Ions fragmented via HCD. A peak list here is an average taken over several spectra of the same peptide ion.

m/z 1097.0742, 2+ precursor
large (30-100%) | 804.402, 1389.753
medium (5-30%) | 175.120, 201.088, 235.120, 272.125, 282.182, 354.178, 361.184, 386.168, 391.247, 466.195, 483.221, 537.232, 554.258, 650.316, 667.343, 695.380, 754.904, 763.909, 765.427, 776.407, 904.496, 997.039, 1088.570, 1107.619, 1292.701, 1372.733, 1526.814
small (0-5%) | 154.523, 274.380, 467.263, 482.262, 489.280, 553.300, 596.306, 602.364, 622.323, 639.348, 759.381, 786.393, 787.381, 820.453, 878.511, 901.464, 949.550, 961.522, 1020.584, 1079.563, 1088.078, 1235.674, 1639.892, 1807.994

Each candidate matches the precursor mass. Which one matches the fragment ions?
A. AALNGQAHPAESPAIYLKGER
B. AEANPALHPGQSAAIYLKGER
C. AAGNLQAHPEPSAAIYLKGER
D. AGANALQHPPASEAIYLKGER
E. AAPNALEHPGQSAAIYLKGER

It is B, AEANPALHPGQSAAIYLKGER. Matched b and y ions per candidate: 8 for A, 29 for B, 10 for C, 8 for D and 19 for E.

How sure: confident
What each peak is: 175.120 -> y1 | 201.088 -> b2 | 235.120 -> internal-HP | 272.125 -> b3 | 282.182 -> internal-PAL | 354.178 -> internal-ANPA | 361.184 -> y3 | 386.168 -> b4 | 466.195 -> b5-NH3 | 483.221 -> b5 | 489.280 -> y4 | 537.232 -> b6-NH3 | 554.258 -> b6 | 602.364 -> y5 | 639.348 -> a7 | 650.316 -> b7-NH3 | 667.343 -> b7 | 695.380 -> y13²⁺ | 754.904 -> y14-H2O²⁺ | 763.909 -> y14²⁺ | 765.427 -> y6 | 776.407 -> a8 | 786.393 -> b8-H2O | 787.381 -> b8-NH3 | 804.402 -> b8 | 820.453 -> y15²⁺ | 878.511 -> y7 | 901.464 -> b9 | 904.496 -> y17²⁺ | 949.550 -> y8 | 961.522 -> y18²⁺ | 997.039 -> y19²⁺ | 1020.584 -> y9 | 1088.078 -> precursor-H2O²⁺ | 1088.570 -> precursor-NH3²⁺ | 1107.619 -> y10 | 1235.674 -> y11 | 1292.701 -> y12 | 1372.733 -> y13-NH3 | 1389.753 -> y13 | 1526.814 -> y14 | 1639.892 -> y15 | 1807.994 -> y17